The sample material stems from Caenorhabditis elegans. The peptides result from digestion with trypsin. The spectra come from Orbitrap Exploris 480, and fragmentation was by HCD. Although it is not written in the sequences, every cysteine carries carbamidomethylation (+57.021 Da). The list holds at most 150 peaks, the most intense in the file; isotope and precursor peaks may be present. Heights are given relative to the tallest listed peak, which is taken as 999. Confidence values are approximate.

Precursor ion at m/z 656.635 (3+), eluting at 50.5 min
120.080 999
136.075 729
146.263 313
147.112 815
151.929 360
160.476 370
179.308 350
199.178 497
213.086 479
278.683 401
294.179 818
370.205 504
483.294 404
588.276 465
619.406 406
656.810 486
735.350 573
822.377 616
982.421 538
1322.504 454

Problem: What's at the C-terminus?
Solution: That is lysine (K).

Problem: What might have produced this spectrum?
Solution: ILQQYPDQCSFYMFK (probable, 90%)

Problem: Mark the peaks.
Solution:
* 120.080 = imm. F
* 136.075 = imm. Y
* 147.112 = y1
* 199.178 = a2
* 213.086 = int(PD)
* 294.179 = y2
* 370.205 = int(LQQ)
* 483.294 = b4
* 588.276 = y4
* 735.350 = y5
* 822.377 = y6
* 982.421 = y7